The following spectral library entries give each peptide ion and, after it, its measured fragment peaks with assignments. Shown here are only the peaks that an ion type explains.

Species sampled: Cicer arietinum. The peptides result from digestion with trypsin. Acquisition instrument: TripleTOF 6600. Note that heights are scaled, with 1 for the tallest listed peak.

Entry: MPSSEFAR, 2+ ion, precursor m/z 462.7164
{104.053, 0.442} (Imm-M)
{175.115, 0.040} (y1)
{185.092, 0.099} (int(PS))
{229.101, 0.139} (b2)
{316.133, 0.080} (b3)
{393.217, 0.101} (y3)
{397.196, 0.716} (y7²⁺)
{453.711, 0.080} (parent-H2O²⁺)
{522.263, 0.080} (y4)
{609.300, 0.179} (y5)
{678.329, 0.099} (y6-H2O)
{696.334, 0.806} (y6)
{775.366, 0.060} (y7-H2O)
{793.381, 1.000} (y7)
Estimated probability: 99%

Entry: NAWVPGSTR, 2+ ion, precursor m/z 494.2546
{158.092, 0.157} (a2)
{159.092, 0.261} (Imm-W)
{186.088, 0.114} (b2)
{258.162, 0.067} (int(WV-CO))
{286.154, 0.071} (int(WV))
{344.170, 0.043} (a3)
{372.167, 0.371} (b3)
{500.247, 0.043} (y5-NH3)
{517.271, 1.000} (y5)
{599.318, 0.035} (y6-NH3)
{616.342, 0.257} (y6)
{802.421, 0.389} (y7)
{873.464, 0.057} (y8)
Estimated probability: 99%

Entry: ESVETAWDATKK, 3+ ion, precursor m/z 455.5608
{129.101, 0.333} (y1-H2O)
{159.093, 0.222} (Imm-W)
{199.072, 0.222} (b2-H2O)
{215.146, 0.222} (y4-H2O²⁺)
{374.708, 0.222} (y6²⁺)
{383.536, 0.333} (y10³⁺)
{447.297, 0.491} (y4)
{449.890, 0.333} (parent-NH3³⁺)
{516.265, 1.000} (y9-H2O²⁺)
{562.313, 0.444} (y5)
{574.802, 0.444} (y10²⁺)
{748.397, 0.784} (y6)
{819.428, 0.444} (y7)
{920.479, 0.301} (y8)
{1049.532, 0.667} (y9)
Estimated probability: 99%

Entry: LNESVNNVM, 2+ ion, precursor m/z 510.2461
{104.053, 0.122} (Imm-M)
{150.059, 1.000} (y1)
{211.105, 0.091} (b2-NH3)
{214.121, 0.122} (int(VN))
{228.135, 0.580} (b2)
{229.094, 0.214} (int(NN))
{244.095, 0.122} (int(NE))
{249.128, 0.152} (y2)
{357.177, 0.274} (b3)
{426.200, 0.152} (b4-H2O)
{427.184, 0.162} (b4-NH3)
{444.211, 0.244} (b4)
{525.263, 0.238} (b5-H2O)
{543.277, 0.214} (b5)
{657.317, 0.244} (b6)
{753.352, 0.091} (b7-H2O)
{754.335, 0.396} (b7-NH3)
{771.362, 0.829} (b7)
{853.408, 0.276} (b8-NH3)
{870.435, 0.215} (b8)
Estimated probability: 99%